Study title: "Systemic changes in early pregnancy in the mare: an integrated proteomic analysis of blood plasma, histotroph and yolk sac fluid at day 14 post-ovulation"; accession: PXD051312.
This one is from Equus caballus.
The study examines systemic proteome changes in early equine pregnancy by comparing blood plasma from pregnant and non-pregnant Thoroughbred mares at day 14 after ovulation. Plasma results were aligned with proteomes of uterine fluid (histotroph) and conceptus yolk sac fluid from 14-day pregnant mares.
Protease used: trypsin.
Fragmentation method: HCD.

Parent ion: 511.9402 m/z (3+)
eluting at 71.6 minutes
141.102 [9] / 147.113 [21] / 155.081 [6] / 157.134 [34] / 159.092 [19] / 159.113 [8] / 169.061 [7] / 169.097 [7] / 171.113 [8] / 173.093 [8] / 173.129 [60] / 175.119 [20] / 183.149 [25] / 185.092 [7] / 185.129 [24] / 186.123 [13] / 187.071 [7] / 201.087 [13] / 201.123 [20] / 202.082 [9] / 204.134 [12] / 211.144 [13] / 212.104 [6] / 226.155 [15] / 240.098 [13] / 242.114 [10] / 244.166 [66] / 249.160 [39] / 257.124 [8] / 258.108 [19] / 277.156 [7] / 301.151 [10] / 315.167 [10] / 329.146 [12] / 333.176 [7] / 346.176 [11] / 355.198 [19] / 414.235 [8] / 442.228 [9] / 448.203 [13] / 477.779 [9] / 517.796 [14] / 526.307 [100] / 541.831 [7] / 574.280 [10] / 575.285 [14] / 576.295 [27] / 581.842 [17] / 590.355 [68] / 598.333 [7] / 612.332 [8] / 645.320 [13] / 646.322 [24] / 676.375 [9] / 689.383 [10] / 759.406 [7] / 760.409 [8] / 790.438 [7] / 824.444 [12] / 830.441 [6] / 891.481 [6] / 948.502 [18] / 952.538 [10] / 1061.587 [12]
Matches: {"GKWFSVALASNEPK": 0.90}
Modifications: none; Molecular formula: C71H108N18O20; Calculated monoisotopic mass: 1532.7987 Da; Mass error: +0.0 ppm; Cleavages seen: 5 of 13; Neutral mass: 1532.799 Da; Order taken from the database: G1-K2, W3-L8, S10-E12
Peak labels: 147.11 y1, 244.17 y2, 574.28 y5, 645.32 y6, 186.12 b2, 226.16 y2-H2O, 355.20 y3-H2O, 169.10 b2-NH3, 159.09 imm W